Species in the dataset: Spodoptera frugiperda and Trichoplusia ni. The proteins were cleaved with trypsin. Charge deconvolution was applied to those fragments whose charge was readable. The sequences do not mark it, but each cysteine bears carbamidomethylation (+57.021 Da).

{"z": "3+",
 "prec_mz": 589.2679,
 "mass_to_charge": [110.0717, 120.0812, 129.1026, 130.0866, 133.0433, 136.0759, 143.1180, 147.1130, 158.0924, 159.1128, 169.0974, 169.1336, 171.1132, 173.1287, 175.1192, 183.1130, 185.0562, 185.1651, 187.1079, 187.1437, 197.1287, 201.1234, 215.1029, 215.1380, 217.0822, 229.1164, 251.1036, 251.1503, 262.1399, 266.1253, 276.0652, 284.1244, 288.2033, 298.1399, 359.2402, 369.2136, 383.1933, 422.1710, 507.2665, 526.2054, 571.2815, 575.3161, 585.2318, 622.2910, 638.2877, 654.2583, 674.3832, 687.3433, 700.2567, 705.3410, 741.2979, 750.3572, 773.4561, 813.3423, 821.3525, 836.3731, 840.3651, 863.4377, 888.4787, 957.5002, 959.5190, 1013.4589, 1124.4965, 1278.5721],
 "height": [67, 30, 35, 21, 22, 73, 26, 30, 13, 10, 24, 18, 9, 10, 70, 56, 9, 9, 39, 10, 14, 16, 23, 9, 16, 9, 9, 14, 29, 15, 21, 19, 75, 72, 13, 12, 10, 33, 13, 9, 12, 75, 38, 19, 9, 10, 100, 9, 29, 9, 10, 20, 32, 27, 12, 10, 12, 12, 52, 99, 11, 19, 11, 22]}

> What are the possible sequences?
#1 VDCLHQSILDYCDK [high, 99%]

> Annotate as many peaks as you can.
y1	147.1130
y2	262.1399
y3	422.1710
y4	585.2318
y5	700.2567
y6	813.3423
y8	1013.4589
y10	1278.5721
b2	215.1029
b7	840.3651
y1-H2O	129.1026
y1-NH3	130.0866
y9-NH3	1124.4965
a2	187.1079
int. DCLH	526.2054
imm. H	110.0717
imm. C(cam)	133.0433
imm. Y	136.0759

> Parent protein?
Uncharacterized protein LOC118276034 (LOC118276034, A0A9R0EE29, Spodoptera frugiperda), residues 114 to 127 (other genes whose proteins hold it: 1).

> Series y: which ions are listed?
y1, y2, y3, y4, y5, y6, y8 and y10.